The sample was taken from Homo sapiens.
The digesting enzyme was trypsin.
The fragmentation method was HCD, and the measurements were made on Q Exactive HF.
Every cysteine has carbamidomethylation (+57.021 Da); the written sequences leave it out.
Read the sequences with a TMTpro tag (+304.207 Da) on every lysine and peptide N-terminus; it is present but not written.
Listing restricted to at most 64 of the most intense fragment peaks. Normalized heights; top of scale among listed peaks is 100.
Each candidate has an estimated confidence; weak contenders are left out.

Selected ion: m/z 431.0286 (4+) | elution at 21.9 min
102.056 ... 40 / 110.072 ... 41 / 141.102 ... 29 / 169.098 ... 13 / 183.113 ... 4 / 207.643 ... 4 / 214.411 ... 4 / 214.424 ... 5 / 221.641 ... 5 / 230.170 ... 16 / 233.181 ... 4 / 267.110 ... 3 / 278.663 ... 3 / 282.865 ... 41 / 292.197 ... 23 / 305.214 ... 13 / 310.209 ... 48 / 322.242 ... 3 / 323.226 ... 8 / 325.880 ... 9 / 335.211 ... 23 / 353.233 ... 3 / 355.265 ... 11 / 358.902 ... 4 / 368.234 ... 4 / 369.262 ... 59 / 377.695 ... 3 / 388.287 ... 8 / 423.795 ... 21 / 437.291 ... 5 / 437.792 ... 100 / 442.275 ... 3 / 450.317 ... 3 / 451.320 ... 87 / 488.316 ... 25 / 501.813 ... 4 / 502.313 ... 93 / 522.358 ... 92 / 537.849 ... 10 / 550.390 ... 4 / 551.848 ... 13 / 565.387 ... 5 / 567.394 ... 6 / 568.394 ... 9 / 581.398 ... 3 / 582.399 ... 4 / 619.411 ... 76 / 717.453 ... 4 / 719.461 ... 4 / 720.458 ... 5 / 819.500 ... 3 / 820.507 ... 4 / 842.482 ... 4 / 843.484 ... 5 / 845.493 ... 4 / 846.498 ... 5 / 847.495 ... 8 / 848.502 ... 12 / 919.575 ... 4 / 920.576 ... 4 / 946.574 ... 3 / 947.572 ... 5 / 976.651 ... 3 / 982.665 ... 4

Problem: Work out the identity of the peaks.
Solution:
451.32 y1
522.36 y2
619.41 y3
310.21 y3++
369.26 b1++
437.79 b2++
292.20 b2+++
502.31 b3++
335.21 b3+++
551.85 b4++
368.23 b4+++
141.10 int(PA-CO)
169.10 int(PA)
267.11 int(HE)
102.06 E immonium
110.07 H immonium
305.21 tag ion

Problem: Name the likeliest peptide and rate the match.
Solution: KHEVPAK (95%)

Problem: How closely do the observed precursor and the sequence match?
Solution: Since the calculated m/z is 431.0277, the error works out to +2.1 ppm.

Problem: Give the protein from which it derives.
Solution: Prosaposin (PSAP, P07602), residues 304 to 310.

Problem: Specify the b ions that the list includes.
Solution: b1, b2, b3 and b4.